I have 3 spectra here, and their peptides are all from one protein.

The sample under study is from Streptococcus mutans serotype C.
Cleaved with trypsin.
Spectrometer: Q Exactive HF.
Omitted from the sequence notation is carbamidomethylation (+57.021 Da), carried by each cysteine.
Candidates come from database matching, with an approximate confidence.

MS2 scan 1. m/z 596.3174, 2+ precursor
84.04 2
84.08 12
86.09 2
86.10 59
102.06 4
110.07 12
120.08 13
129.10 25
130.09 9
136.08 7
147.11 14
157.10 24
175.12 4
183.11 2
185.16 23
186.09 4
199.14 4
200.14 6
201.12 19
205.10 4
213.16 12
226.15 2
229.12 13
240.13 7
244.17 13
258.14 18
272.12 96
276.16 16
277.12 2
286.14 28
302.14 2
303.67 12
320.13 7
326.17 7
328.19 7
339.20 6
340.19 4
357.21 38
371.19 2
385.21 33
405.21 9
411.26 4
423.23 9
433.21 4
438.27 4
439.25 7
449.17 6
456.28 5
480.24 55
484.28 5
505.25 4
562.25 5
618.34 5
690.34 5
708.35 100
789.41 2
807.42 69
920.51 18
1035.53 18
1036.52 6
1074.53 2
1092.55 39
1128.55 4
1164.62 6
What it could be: {"VGDLVLDGFEK": "99%"}
Peak annotations:
| m/z | ion |
|---|---|
| 84.04 | imm E-H2O |
| 84.08 | imm K-NH3 |
| 86.10 | imm L/I |
| 102.06 | imm E |
| 120.08 | imm F |
| 129.10 | a2 |
| 130.09 | y1-NH3 |
| 147.11 | y1 |
| 157.10 | b2 |
| 185.16 | int. LV-CO |
| 201.12 | int. DL-CO |
| 205.10 | int. GF |
| 213.16 | int. LV |
| 229.12 | int. DL |
| 258.14 | y2-H2O |
| 272.12 | b3 |
| 276.16 | y2 |
| 277.12 | int. FE |
| 286.14 | int. GDL |
| 320.13 | int. DGF |
| 328.19 | int. DLV |
| 357.21 | a4 |
| 385.21 | b4 |
| 405.21 | y3-H2O |
| 423.23 | y3 |
| 433.21 | int. LDGF |
| 449.17 | int. DGFE |
| 456.28 | a5 |
| 480.24 | y4 |
| 484.28 | b5 |
| 690.34 | y6-H2O |
| 708.35 | y6 |
| 789.41 | y7-H2O |
| 807.42 | y7 |
| 920.51 | y8 |
| 1035.53 | y9 |
| 1092.55 | y10 |

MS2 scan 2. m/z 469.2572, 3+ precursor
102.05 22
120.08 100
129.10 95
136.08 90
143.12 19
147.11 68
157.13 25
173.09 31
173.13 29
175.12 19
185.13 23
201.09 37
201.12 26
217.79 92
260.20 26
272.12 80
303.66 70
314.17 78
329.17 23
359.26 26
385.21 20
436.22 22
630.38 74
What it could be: {"AELAYDIDGVVIK": "99%"}
Peak annotations:
| m/z | ion |
|---|---|
| 102.05 | imm E |
| 129.10 | y1-H2O |
| 136.08 | imm Y |
| 147.11 | y1 |
| 157.13 | int. LA-CO |
| 173.09 | a2 |
| 185.13 | int. LA |
| 201.09 | b2 |
| 260.20 | y2 |
| 272.12 | int. DGV |
| 314.17 | b3 |
| 359.26 | y3 |
| 385.21 | b4 |
| 630.38 | y6 |

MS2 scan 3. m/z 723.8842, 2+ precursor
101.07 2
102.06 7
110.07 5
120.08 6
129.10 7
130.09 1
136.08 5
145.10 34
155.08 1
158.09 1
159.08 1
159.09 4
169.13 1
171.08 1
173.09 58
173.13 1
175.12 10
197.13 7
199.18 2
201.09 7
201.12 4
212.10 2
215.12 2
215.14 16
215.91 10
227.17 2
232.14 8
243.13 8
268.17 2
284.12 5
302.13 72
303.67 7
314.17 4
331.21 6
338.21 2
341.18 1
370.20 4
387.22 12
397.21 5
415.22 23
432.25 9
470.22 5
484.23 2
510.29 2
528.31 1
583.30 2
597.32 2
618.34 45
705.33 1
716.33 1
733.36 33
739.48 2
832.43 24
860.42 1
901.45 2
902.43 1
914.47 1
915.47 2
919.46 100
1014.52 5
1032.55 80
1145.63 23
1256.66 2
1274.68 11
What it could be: {"TAEILSVDWTVGR": "99%"}
Peak annotations:
| m/z | ion |
|---|---|
| 102.06 | imm E |
| 145.10 | a2 |
| 155.08 | b2-H2O |
| 158.09 | y1-NH3 |
| 159.09 | imm W |
| 173.09 | b2 |
| 173.13 | int. LS-CO |
| 175.12 | y1 |
| 199.18 | int. IL-CO |
| 201.09 | int. AE |
| 201.12 | int. LS |
| 215.12 | y2-NH3 |
| 215.14 | int. EI-CO |
| 227.17 | int. IL |
| 232.14 | y2 |
| 243.13 | int. EI |
| 284.12 | b3-H2O |
| 302.13 | b3 |
| 314.17 | int. AEI |
| 331.21 | y3 |
| 387.22 | a4 |
| 397.21 | b4-H2O |
| 415.22 | b4 |
| 432.25 | y4 |
| 510.29 | b5-H2O |
| 528.31 | b5 |
| 597.32 | b6-H2O |
| 618.34 | y5 |
| 716.33 | y6-NH3 |
| 733.36 | y6 |
| 832.43 | y7 |
| 901.45 | y8-H2O |
| 902.43 | y8-NH3 |
| 919.46 | y8 |
| 1032.55 | y9 |
| 1145.63 | y10 |
| 1256.66 | y11-H2O |
| 1274.68 | y11 |

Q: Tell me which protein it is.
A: DNA ligase (ligA, Q8DT49).

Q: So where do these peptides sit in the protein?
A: VGDLVLDGFEK (59-69), AELAYDIDGVVIK (266-278), TAEILSVDWTVGR (309-321).

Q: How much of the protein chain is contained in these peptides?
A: Residues covered: 37; residues in the protein: 652; coverage: 6%.